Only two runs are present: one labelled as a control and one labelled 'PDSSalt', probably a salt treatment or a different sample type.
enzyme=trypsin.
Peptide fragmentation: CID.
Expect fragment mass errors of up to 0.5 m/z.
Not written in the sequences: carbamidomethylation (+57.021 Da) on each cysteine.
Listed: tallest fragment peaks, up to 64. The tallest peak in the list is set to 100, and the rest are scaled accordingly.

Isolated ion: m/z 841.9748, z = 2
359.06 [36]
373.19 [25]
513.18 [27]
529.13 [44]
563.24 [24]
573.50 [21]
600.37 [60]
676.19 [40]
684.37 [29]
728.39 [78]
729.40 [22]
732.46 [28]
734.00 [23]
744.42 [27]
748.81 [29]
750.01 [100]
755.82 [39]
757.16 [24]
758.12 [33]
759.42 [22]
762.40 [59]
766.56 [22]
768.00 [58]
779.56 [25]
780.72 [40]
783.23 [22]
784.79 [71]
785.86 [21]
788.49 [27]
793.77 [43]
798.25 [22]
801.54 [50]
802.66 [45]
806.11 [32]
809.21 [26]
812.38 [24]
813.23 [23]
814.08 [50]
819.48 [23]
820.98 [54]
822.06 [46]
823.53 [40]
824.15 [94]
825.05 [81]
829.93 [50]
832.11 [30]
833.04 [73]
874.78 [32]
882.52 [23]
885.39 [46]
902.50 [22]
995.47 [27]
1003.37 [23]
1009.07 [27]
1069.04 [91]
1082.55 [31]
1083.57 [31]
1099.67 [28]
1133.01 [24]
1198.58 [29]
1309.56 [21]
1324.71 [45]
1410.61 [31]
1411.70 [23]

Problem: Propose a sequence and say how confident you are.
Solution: {"GLGSAVVTIQDIGLSPR": "99%"}

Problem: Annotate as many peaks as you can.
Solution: 359.06 = y3, 529.13 = y5, 885.39 = y8, 1099.67 = y10, 1198.58 = y11, 728.39 = y14^2, 798.25 = b9, 1324.71 = b14, 757.16 = y7 or y15^2, 833.04 = precursor-H2O^2

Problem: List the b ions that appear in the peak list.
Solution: b9 and b14.

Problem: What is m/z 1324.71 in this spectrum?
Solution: What appears at m/z 1324.71 is b14, namely the first 14 residues (GLGSAVVTIQDIGL), charge 1+.